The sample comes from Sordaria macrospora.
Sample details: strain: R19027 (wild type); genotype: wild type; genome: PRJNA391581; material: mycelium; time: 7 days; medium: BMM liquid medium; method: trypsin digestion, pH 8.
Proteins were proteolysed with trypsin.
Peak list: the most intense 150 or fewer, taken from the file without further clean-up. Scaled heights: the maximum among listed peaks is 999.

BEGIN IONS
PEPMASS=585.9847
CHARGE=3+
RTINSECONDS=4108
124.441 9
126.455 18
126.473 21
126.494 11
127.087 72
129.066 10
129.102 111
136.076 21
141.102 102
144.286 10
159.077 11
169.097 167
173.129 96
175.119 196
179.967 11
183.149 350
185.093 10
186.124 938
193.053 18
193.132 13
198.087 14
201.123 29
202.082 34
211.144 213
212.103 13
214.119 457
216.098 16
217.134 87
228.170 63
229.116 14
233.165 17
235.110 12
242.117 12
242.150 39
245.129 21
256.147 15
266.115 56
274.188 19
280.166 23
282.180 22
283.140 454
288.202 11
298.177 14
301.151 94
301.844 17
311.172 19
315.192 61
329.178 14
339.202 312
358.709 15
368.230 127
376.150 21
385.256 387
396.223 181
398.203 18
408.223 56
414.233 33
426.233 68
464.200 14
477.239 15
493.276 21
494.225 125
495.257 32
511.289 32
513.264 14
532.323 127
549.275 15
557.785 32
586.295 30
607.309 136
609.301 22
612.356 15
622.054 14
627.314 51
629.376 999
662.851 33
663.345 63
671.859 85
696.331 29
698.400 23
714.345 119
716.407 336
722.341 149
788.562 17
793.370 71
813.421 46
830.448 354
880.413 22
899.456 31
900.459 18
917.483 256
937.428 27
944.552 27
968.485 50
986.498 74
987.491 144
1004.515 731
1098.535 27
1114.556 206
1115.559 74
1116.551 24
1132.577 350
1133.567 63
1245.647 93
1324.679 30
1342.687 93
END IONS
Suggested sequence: NVSIPLQSSNSPFPIR
Match confidence: very high
Mods: none | Molecular formula: C78H126N22O24 | Mass error: +0.4 ppm | Share of listed intensity explained: 79% | Cleavages seen: 14 of 15 | Protein match: Xaa-Pro dipeptidyl-peptidase C-terminal domain-containing protein (SMACR_02688, A0A8S9A2I5) | Species: Sordaria macrospora | Neutral mass: 1754.932 Da
Ion assignments: 175.12 (y1), 288.20 (y2), 385.26 (y3), 193.13 (y3++), 532.32 (y4), 629.38 (y5), 315.19 (y5++), 716.41 (y6), 358.71 (y6++), 830.45 (y7), 917.48 (y8), 1004.52 (y9), 1132.58 (y10), 1245.65 (y11), 671.86 (y12++), 214.12 (b2), 301.15 (b3), 414.23 (b4), 511.29 (b5), 368.23 (y3-NH3), 612.36 (y5-NH3), 698.40 (y6-H2O), 813.42 (y7-NH3), 986.50 (y9-H2O), 987.49 (y9-NH3), 1114.56 (y10-H2O), 557.79 (y10-H2O++), 662.85 (y12-H2O++), 663.35 (y12-NH3++), 283.14 (b3-H2O), 396.22 (b4-H2O), 493.28 (b5-H2O), 186.12 (a2), 173.13 (int(SI-CO)), 183.15 (int(IP-CO)), 185.09 (int(SP)), 198.09 (int(QS-H2O)), 201.12 (int(SI)), 202.08 (int(SN)), 211.14 (int(IP)), 216.10 (int(QS)), 217.13 (int(PF-CO)), 242.15 (int(LQ)), 245.13 (int(PF)), 280.17 (int(SIP-H2O)), 298.18 (int(SIP)), 339.20 (int(PLQ)), 426.23 (int(PLQS)), 513.26 (int(PLQSS)), 1115.56 (y10-H2O 13C)